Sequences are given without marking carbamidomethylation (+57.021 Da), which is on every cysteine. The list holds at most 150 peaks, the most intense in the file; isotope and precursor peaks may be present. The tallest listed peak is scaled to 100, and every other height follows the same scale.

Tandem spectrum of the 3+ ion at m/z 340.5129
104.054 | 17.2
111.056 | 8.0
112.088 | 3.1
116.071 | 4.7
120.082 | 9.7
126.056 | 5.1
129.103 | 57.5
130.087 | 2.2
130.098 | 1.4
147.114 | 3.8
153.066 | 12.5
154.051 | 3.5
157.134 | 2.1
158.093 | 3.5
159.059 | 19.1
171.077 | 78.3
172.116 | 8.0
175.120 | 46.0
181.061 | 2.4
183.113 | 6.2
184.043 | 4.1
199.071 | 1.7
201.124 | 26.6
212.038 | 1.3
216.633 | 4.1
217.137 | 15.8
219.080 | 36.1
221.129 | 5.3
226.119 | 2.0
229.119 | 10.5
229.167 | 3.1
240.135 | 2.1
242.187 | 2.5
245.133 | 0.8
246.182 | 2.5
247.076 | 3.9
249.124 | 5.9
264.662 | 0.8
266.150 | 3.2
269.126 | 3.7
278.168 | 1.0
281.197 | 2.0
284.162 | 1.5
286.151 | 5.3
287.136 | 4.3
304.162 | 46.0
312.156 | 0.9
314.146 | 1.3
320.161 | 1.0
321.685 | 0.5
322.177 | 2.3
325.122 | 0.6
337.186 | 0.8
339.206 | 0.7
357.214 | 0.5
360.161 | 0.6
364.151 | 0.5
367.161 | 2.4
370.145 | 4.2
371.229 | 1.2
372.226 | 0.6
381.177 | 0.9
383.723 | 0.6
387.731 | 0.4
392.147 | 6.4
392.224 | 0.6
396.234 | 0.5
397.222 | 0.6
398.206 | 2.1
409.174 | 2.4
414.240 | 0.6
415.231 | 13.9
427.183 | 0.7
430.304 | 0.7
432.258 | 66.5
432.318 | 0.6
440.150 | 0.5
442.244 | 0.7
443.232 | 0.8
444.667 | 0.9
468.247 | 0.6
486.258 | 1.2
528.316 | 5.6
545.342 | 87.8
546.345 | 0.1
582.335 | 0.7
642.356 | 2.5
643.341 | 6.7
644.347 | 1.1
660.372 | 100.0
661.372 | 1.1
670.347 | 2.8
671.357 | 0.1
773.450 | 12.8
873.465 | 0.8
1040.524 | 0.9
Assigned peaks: 660.372 y5, 545.342 y4, 432.258 y3, 175.120 y1, 304.162 y2, 219.080 a2, 201.124 internal-ID-CO, 104.054 M immonium, 217.137 internal-MI-CO, 415.231 y3-NH3, 773.450 y6, 229.119 internal-ID, 643.341 y5-NH3, 528.316 y4-NH3, 286.151 y2-H2O, 287.136 y2-NH3, 216.633 y3 2+, 247.076 b2, 158.093 y1-NH3, 112.088 R-NH3 immonium, 242.187 internal-LK, 642.356 y5-H2O, 322.177 y5-NH3 2+, 486.258 internal-DLKE, 371.229 internal-LKE, 661.372 y5 isotope, 644.347 y5-NH3 isotope, 245.133 internal-MI, 264.662 y4-NH3 2+, 360.161 b3, 357.214 internal-DLK, 321.685 y5-H2O 2+, 546.345 y4 isotope
First choice: DMIDLKER
Assignment confidence: 0.99
Molecular formula: C42H74N12O15S | Monoisotopic mass: 1018.5117 Da | Precursor error: +5.0 ppm | Explained intensity: 64% | Backbone bonds with an ion: 6 of 7

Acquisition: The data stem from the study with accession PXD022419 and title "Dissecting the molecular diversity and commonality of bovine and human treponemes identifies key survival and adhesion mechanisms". Sample details: organism: Treponema sp. T19; material: cell pellet. The proteins were cleaved with trypsin. Spectrometer: Q Exactive.